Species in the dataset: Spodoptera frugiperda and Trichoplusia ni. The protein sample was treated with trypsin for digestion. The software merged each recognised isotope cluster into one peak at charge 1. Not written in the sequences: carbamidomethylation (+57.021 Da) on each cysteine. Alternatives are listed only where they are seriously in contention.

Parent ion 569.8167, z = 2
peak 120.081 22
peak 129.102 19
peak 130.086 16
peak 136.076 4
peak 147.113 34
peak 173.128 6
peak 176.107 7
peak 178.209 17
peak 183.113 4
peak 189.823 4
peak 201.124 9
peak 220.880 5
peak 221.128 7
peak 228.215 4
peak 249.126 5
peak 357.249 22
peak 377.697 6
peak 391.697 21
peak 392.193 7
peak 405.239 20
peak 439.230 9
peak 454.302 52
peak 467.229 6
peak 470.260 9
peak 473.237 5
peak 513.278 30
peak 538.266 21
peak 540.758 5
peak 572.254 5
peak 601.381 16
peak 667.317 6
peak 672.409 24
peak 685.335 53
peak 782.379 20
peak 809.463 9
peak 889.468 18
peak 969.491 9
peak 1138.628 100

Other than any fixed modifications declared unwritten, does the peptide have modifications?
No modification to report.

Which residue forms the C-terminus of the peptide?
That is lysine (K).

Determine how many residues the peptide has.
The peptide is 10 residues long.

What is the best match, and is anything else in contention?
LSEHAFPPLK (prob. 99%)

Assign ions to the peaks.
120.081 → imm F
129.102 → y1-H2O
130.086 → y1-NH3
147.113 → y1
173.128 → a2
183.113 → b2-H2O
201.124 → b2
357.249 → y3
391.697 → b7^2+
405.239 → y7^2+
439.230 → a4
454.302 → y4
467.229 → b4
513.278 → y9^2+
538.266 → b5
601.381 → y5
667.317 → b6-H2O
672.409 → y6
685.335 → b6
782.379 → b7
809.463 → y7
1138.628 → p

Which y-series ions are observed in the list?
y1, y3, y4, y5, y6, y7 and y9.

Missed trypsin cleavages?
The peptide contains none.

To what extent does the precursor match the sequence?
The computed m/z is 569.8164; the error is therefore +0.5 ppm.